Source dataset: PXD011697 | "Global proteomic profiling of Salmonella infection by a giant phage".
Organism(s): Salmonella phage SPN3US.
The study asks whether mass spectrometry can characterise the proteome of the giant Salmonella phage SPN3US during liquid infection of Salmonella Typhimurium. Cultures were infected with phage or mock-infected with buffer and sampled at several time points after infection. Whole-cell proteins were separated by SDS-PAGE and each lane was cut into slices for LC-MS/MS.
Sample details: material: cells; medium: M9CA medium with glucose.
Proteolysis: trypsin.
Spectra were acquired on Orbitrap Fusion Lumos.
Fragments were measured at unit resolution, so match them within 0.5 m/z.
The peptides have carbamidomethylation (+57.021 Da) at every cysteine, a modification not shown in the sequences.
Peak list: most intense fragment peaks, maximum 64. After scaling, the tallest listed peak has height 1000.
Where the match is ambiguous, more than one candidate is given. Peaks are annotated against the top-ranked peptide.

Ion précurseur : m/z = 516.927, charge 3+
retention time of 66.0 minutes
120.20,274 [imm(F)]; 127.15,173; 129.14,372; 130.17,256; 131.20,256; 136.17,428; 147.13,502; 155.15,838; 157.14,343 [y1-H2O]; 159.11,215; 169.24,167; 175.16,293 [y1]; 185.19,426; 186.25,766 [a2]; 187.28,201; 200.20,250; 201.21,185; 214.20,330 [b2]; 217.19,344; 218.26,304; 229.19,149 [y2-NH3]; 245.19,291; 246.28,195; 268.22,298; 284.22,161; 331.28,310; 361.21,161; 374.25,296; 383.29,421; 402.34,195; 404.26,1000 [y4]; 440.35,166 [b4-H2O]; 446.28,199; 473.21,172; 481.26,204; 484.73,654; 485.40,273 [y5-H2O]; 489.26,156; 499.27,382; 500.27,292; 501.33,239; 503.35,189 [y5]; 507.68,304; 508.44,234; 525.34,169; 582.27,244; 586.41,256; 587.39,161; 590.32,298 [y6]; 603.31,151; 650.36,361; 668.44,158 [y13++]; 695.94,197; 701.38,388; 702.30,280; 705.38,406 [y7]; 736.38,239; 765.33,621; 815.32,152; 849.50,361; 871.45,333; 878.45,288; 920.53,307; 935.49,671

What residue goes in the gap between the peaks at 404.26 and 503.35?
The gap equals 99.09 and corresponds to valine (V), which has a residue mass of 99.07.

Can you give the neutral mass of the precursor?
A neutral mass of 1547.759 Da follows from (m/z − 1.00728) × 3.

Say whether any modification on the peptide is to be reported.
No modification to report.

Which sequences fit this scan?
  NVPFESGIDSVGTAR (very strong, 99%)

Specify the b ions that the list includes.
b2.

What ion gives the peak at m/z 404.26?
m/z 404.26, ion y4, the last 4 residues (GTAR), charge 1+.